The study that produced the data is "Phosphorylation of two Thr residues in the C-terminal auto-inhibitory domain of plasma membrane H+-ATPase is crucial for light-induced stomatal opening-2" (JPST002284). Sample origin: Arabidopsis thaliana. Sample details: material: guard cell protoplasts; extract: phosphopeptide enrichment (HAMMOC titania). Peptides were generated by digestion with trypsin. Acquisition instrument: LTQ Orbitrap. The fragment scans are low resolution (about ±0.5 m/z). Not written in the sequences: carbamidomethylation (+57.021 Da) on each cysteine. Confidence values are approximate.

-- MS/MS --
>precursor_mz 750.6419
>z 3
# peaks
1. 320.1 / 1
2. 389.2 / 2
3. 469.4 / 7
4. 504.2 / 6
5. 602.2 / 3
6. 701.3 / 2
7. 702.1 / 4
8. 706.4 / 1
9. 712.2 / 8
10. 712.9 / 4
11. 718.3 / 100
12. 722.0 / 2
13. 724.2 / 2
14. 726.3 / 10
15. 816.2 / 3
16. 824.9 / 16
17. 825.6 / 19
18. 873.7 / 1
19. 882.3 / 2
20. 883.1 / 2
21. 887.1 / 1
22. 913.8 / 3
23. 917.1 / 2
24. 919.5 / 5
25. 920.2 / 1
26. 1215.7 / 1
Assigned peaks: none
Peptide call: no peptide assigned